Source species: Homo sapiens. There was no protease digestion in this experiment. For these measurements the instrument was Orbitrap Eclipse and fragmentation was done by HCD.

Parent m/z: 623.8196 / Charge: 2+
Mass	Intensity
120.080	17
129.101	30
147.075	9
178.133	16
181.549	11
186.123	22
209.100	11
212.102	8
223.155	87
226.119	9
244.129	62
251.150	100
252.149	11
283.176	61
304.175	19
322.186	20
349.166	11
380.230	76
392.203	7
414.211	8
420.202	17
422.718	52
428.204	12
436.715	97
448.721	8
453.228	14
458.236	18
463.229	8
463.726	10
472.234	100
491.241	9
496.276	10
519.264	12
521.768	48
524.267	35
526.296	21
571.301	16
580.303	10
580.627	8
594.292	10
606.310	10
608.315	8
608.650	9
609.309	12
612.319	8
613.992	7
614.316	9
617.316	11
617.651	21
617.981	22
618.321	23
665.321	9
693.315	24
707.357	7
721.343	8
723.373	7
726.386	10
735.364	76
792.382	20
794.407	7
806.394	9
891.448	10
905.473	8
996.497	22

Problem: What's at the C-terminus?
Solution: S = serine.

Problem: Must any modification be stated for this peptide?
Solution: No modification to report.

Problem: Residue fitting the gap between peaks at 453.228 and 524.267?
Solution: It works out to 71.039, which fits alanine (A) (residue mass 71.037).

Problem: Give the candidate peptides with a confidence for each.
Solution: HLAMAPNHAVVS, probability 0.99

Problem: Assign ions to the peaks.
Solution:
212.10: int(PN)
223.16: a2
251.15: b2
304.18: b3-H2O
322.19: b3
420.20: int(APNH)
428.20: b8-NH3++
436.72: b8++
453.23: b4
463.23: y9++
463.73: b9-NH3++
472.23: b9++
519.26: int(PNHAV)
521.77: b10++
524.27: b5
571.30: b11++
608.32: y6-H2O
609.31: y6-NH3
723.37: y7
735.36: b7
794.41: y8
996.50: y10

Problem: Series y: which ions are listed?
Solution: y7, y8, y9 and y10.

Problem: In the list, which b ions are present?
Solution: b2, b3, b4, b5, b7, b8, b9, b10 and b11.

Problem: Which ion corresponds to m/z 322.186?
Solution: m/z 322.186 corresponds to b3, i.e. the first 3 residues (HLA), charge 1+.

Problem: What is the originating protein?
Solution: Lactotransferrin (LTF, P02788), residues 609 to 620.